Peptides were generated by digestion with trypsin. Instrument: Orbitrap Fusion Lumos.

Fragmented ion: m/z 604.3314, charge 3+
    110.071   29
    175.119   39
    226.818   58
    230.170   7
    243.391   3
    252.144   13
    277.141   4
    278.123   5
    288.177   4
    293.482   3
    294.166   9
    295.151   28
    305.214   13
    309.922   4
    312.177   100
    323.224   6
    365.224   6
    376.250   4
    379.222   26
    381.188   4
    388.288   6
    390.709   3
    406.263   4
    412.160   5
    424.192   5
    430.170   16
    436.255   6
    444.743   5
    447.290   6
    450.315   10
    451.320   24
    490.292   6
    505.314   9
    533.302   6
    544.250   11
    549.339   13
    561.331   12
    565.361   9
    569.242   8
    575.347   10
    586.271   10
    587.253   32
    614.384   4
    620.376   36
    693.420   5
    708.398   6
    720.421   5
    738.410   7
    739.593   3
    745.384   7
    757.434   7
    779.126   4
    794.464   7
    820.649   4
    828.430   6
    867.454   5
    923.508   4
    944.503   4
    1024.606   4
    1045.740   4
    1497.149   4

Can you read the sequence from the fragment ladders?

Precursor at m/z 604.3314 and 3+, hence neutral mass 1809.972 Da.

Reading from the C-terminal end, the y series starts at water plus a proton (19.018):
y1 451.320: +432.302 = K(+304.21)
y2 565.361: +114.041 = N
y3 693.420: +128.059 = Q
y4 794.464: +101.044 = T
y5 923.508: +129.044 = E
Step from the final y ion to the whole peptide (MH+): 887.47 = a gap, left open

In the b series, reading runs from the N-terminus and begins at a proton (1.007):
b1 436.255: +435.248 = M with the terminal +304.21
b2 549.339: +113.084 = L/I
b3 620.376: +71.037 = A
b4 757.434: +137.058 = H

The complement of y 923.508 lies 131.04 from b 757.434: M

The matching peptide is (tmtpro)-MLAHMETQNK(tmtpro); 1809.973 Da is its calculated mass. Telling L from I takes more than these masses.

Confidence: very strong, 99%
Fragment matches: b(3) at 620.38; imm(H) at 110.07; b(4)^2 at 379.22; y(1) at 451.32; b(2) at 549.34; tag ion at 305.21; y(2) at 565.36; b(4) at 757.43; y(4) at 794.46; b(1) at 436.26; b(5)^2 at 444.74; y(3) at 693.42; y(5) at 923.51